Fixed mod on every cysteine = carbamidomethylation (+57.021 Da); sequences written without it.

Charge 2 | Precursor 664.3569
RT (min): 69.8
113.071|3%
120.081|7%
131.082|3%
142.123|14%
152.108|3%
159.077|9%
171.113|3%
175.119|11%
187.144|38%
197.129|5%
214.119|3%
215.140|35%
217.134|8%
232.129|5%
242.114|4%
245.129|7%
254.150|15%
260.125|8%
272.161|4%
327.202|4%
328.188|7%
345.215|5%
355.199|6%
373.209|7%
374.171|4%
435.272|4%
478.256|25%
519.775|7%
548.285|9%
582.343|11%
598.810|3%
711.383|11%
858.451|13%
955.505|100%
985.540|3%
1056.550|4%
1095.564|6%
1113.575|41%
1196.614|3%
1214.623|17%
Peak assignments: 175.119 y1 +R, 435.272 y3 +FI, 582.343 y4 +F, 711.383 y5 +E, 858.451 y6 +F, 955.505 y7 +P, 478.256 y7^2+, 1056.550 y8 +T, 1113.575 y9 +G, 1214.623 y10 +T, 215.140 b2 +IT, 272.161 b3 +G, 373.209 b4 +T, 519.775 y8-H2O^2+, 1095.564 y9-H2O, 548.285 y9-H2O^2+, 1196.614 y10-H2O, 598.810 y10-H2O^2+, 197.129 b2-H2O, 254.150 b3-H2O, 355.199 b4-H2O, 187.144 a2, 345.215 a4, 131.082 internal TG-CO, 159.077 internal TG, 217.134 internal PF-CO, 242.114 internal TGT-H2O, 245.129 internal PF, 260.125 internal TGT, 374.171 internal PFE, 120.081 imm. F
ID: ITGTPFEFFIR [confident, 99%]
Formula: C65H94N14O16; Matched intensity: 91%; Cleavages seen: 9 of 10; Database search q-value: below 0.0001; Source protein: Dihydroorotate dehydrogenase (quinone) (pyrD, Q7N617); Residues: 29-39; Observed mass: 1326.699 Da; Order not fixed by the main ion series: F9-I10

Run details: The sample originates from Photorhabdus laumondii. Enzyme: trypsin. Instrument used: Q Exactive.